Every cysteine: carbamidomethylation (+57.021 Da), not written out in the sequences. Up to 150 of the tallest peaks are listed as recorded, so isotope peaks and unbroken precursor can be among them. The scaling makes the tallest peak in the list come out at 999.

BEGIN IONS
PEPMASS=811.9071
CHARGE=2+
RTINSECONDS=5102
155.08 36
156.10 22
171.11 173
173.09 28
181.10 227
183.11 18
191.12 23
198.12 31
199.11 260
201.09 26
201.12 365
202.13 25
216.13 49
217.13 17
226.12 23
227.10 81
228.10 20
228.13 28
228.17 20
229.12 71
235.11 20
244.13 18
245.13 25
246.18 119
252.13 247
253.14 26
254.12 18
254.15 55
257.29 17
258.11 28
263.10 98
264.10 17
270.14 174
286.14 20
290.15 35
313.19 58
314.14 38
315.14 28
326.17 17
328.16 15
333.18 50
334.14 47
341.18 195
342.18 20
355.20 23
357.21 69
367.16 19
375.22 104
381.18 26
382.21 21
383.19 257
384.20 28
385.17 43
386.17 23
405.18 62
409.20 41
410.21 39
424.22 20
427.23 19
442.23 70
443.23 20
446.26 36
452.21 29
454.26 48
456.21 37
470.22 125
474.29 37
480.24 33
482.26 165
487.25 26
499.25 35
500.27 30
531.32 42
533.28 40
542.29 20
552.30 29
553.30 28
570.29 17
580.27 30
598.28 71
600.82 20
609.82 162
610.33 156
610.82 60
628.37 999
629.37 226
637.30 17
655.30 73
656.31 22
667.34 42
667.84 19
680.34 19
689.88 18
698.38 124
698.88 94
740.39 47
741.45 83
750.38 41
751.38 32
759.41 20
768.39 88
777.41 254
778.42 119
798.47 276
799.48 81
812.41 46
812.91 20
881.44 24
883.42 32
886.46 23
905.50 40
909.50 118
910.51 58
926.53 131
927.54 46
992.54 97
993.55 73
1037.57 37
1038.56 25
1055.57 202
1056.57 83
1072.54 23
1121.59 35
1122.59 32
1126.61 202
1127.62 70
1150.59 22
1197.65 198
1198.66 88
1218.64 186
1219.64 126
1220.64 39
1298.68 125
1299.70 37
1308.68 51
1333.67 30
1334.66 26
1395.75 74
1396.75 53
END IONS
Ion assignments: 333.18 (y3) | 446.26 (y4) | 777.41 (y7) | 905.50 (y8) | 992.54 (y9) | 1121.59 (y10) | 1218.64 (y11) | 609.82 (y11++) | 1333.67 (y12) | 667.34 (y12++) | 290.15 (b3) | 405.18 (b4) | 759.41 (y7-H2O) | 600.82 (y11-H2O++) | 580.27 (b11-H2O++) | 610.33 (y11++ isotope) | 610.82 (y11++ 2nd isotope) | 667.84 (y12++ isotope) | 778.42 (y7 isotope) | 993.55 (y9 isotope) | 1122.59 (y10 isotope) | 1219.64 (y11 isotope) | 1220.64 (y11 2nd isotope)
Match: AAFDPESKPFSLGEK
Reliability: 90%
Modifications: none; Precursor mass error: +0.5 ppm; Intensity explained: 17%; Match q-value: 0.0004; Protein: Polyphosphate kinase-2-related domain-containing protein (Rmet_0152, Q1LS38); Residues: 17-31; Measured neutral mass: 1621.800 Da; Termini: one end was not made by the enzyme; Residues the ladder does not order: A1-F3, P9-S11, G13-K15

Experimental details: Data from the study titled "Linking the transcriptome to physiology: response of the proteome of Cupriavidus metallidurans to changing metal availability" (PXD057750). Taxonomy: Cupriavidus metallidurans CH34. Recorded for this sample: medium: Tris-buffered mineral salt medium with sodium gluconate. Protein cleavage by trypsin. Fragmentation: HCD; instrument: Orbitrap Exploris 480.